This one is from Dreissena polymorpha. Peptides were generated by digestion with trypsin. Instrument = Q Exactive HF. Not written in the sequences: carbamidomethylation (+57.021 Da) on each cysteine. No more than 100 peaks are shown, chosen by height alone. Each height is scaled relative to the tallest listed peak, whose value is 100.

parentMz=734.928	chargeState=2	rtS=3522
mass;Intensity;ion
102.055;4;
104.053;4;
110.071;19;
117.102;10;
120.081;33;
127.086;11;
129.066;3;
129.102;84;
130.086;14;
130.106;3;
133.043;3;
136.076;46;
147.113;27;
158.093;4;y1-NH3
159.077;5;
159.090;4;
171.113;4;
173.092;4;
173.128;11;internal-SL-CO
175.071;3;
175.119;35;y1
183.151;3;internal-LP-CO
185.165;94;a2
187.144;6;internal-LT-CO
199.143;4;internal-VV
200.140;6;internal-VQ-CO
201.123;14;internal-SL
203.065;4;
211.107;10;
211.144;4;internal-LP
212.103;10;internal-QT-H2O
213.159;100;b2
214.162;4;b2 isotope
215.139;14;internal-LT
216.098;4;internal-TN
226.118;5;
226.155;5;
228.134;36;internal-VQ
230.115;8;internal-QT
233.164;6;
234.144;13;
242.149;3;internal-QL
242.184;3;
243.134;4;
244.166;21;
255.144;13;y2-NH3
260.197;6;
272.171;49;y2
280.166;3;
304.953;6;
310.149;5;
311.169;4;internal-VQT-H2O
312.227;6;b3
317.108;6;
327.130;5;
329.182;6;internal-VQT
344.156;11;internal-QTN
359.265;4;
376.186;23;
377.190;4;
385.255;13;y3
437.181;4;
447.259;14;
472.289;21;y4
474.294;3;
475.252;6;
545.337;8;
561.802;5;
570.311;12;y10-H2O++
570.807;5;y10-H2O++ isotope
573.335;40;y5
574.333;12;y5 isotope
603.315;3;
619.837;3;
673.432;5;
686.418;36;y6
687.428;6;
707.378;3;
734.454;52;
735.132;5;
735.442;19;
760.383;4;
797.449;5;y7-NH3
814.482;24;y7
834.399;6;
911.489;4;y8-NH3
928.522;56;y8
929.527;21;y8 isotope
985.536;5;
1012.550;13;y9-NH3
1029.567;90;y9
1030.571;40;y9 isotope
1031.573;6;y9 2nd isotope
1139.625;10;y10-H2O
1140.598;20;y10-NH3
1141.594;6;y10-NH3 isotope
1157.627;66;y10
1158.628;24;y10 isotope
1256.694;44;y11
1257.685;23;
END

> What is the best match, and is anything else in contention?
{"LVVQTNQLTSLPR": 0.99}

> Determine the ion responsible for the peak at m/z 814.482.
The annotation at m/z 814.482 is y7, which stands for the last 7 residues (QLTSLPR), charge 1+.

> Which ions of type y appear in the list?
y1, y2, y3, y4, y5, y6, y7, y8, y9, y10 and y11.